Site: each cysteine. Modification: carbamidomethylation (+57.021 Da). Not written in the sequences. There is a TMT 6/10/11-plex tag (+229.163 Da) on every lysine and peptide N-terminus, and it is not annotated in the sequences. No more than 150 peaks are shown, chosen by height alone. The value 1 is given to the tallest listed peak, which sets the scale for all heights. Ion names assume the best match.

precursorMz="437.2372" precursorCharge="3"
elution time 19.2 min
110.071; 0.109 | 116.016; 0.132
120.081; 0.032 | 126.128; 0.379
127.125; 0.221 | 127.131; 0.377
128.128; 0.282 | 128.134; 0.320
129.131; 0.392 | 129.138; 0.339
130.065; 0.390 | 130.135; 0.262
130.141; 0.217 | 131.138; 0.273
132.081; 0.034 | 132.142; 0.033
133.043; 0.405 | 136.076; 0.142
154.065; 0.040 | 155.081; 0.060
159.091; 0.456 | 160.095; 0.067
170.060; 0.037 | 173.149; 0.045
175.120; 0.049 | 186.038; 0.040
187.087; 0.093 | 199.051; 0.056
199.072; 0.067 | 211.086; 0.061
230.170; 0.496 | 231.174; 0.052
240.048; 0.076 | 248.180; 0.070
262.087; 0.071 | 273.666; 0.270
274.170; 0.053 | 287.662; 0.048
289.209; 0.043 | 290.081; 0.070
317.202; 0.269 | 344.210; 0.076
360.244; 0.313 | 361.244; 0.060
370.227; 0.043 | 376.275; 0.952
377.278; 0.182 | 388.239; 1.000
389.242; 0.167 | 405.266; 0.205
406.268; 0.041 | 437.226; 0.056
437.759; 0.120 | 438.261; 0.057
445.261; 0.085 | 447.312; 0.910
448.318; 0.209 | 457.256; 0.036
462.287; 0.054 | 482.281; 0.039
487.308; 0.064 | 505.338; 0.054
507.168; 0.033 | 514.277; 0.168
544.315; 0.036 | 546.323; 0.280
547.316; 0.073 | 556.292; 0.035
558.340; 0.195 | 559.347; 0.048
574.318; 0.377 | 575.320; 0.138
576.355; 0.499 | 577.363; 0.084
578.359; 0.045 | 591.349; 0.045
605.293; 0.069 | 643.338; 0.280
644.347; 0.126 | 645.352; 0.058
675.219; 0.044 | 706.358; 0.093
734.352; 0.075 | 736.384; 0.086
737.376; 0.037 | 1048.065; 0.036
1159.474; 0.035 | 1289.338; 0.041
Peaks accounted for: y1 = 376.275, y2 = 447.312, y3 = 576.355, y4 = 736.384, b1 = 317.202, b2 = 388.239, b3 = 574.318, b4 = 734.352, y3-H2O = 558.340, b2-H2O = 370.227, a1 = 289.209, a2 = 360.244, a3 = 546.323, a4 = 706.358, CE-CO internal = 262.087, CE internal = 290.081, imm. C(cam) = 133.043, imm. W = 159.091, whole tag = 230.170, reporter = 126.128, reporter = 127.125, reporter = 127.131, reporter = 128.128, reporter = 128.134, reporter = 129.131, reporter = 129.138, reporter = 130.135, reporter = 130.141, reporter = 131.138, reporter isotope = 132.142, imm. W isotope = 160.095, whole tag isotope = 231.174, a2 isotope = 361.244, y1 isotope = 377.278, b2 isotope = 389.242, y2 isotope = 448.318, y3-H2O isotope = 559.347, b3 isotope = 575.320, y3 isotope = 577.363
Candidates, best first: {"SAWCEAK": "near certain, 99%"}
Chemical formula: C52[13C]8H94N12[15N]2O16S
Precursor error: -0.3 ppm
Bonds covered: 6 of 6
Species: Homo sapiens
Neutral mass: 1308.690 Da

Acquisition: The sample derives from Homo sapiens. Conditions of this sample: material: vitreous humor. Digested with trypsin. Instrument: Orbitrap Exploris 480 (fragmentation by HCD).